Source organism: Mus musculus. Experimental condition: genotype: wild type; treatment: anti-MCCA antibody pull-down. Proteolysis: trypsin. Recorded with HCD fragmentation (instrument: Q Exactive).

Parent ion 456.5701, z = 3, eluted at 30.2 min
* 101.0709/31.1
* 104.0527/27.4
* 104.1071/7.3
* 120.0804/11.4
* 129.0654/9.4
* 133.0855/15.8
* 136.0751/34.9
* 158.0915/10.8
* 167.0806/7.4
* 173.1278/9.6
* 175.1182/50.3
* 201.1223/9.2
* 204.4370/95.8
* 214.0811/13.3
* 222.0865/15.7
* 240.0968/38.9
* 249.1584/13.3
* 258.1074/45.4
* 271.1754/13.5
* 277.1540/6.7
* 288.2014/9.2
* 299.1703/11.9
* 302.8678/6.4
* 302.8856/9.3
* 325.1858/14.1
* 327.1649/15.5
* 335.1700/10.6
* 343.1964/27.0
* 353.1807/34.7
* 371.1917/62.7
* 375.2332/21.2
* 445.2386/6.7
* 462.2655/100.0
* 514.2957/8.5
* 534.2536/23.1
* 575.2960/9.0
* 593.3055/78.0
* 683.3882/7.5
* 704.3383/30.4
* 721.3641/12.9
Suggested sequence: (+42.01)-NTLYLQMSSLR (prob. 0.90)
Modifications: acetylation on the N-terminus; Error: -2.2 ppm; Bond coverage: 9 of 10; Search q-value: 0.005; Measured neutral mass: 1366.688 Da; Order taken from the database: N1-T2
Fragment annotation:
* 101.0709/31.1 immonium Q
* 104.0527/27.4 immonium M
* 104.1071/7.3 ?
* 120.0804/11.4 ?
* 129.0654/9.4 a1
* 133.0855/15.8 ?
* 136.0751/34.9 immonium Y
* 158.0915/10.8 y1-NH3
* 167.0806/7.4 ?
* 173.1278/9.6 internal-SL-CO
* 175.1182/50.3 y1
* 201.1223/9.2 internal-SL
* 204.4370/95.8 ?
* 214.0811/13.3 ?
* 222.0865/15.7 ?
* 240.0968/38.9 b2-H2O
* 249.1584/13.3 internal-LY-CO
* 258.1074/45.4 b2
* 271.1754/13.5 y2-NH3
* 277.1540/6.7 internal-LY
* 288.2014/9.2 y2
* 299.1703/11.9 ?
* 302.8678/6.4 ?
* 302.8856/9.3 ?
* 325.1858/14.1 ?
* 327.1649/15.5 ?
* 335.1700/10.6 ?
* 343.1964/27.0 a3
* 353.1807/34.7 b3-H2O
* 371.1917/62.7 b3
* 375.2332/21.2 y3
* 445.2386/6.7 y4-NH3
* 462.2655/100.0 y4
* 514.2957/8.5 ?
* 534.2536/23.1 b4
* 575.2960/9.0 y5-H2O
* 593.3055/78.0 y5
* 683.3882/7.5 ?
* 704.3383/30.4 y6-NH3
* 721.3641/12.9 y6